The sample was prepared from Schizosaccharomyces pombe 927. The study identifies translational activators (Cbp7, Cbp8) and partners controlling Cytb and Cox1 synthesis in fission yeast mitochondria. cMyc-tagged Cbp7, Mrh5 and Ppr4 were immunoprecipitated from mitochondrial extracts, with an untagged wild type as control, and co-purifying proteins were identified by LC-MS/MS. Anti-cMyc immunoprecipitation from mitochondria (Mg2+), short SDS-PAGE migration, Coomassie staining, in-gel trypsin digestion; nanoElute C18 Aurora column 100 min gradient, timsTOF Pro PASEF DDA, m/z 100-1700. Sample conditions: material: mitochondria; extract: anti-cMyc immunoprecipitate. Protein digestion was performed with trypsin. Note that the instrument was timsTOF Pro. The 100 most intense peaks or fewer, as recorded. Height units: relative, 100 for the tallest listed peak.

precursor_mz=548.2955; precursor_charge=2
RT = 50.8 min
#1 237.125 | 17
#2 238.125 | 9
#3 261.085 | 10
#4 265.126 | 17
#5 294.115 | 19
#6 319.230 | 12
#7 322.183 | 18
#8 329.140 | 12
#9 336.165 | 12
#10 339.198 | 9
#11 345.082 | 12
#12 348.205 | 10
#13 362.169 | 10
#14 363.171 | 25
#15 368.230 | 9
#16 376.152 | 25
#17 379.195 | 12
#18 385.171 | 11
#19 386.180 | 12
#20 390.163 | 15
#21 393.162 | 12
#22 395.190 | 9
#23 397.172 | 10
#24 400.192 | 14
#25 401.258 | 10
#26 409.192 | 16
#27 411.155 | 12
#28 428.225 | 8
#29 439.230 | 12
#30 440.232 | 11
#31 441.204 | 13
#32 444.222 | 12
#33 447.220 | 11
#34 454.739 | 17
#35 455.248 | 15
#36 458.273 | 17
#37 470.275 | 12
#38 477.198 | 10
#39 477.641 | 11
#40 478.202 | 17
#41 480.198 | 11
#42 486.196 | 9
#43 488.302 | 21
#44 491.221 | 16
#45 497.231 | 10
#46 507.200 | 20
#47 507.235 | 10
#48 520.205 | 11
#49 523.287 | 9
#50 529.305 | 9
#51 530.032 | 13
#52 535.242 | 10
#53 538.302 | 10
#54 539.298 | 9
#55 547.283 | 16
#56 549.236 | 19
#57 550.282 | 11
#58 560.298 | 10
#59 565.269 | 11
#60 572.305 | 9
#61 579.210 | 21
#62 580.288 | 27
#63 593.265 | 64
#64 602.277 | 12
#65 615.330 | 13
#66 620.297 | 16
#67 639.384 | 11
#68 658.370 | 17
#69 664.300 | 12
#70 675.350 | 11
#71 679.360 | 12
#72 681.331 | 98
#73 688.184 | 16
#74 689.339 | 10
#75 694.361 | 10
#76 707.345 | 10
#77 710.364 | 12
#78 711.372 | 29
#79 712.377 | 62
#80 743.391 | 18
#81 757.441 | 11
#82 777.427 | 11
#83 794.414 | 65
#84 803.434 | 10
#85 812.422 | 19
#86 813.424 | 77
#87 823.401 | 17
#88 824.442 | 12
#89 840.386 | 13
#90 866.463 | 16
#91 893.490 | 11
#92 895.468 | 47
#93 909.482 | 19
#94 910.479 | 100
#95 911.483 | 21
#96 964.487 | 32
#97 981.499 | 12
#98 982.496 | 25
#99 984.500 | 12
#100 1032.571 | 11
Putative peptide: LSTLTNGSFR (confidence 0.99)
Mods: none
Molecular formula: C47H78N14O16
Monoisotopic mass: 1094.5720 Da
Matched intensity: 19%
Bonds covered: 6 of 9
Protein: Protein transport protein tip20 (tip20, Q9C0W8)
Location: 488-497
Neutral mass: 1094.576 Da
Residues the ladder does not order: N6-S8, F9-R10
Annotation: 322.183 = y2; 439.230 = y8-18^2; 539.298 = p-18^2; 580.288 = y5; 664.300 = y6-17; 681.331 = y6; 794.414 = y7; 895.468 = y8; 964.487 = y9-18; 982.496 = y9